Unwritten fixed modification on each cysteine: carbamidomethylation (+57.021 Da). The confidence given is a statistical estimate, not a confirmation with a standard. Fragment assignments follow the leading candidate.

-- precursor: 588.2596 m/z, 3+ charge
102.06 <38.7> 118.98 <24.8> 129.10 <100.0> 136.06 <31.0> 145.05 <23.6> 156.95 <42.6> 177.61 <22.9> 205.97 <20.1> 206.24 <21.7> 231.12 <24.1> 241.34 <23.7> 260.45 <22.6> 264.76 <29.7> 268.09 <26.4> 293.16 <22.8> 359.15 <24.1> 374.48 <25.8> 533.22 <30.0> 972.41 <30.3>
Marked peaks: -
Candidate peptides: no reliable match
Precursor neutral mass: 1761.757 Da

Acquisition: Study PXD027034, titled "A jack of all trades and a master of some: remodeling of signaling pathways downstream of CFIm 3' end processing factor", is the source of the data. Sample source (organism): Homo sapiens. Sample details: material: cultured cells (cell line). Instrument | Q Exactive HF.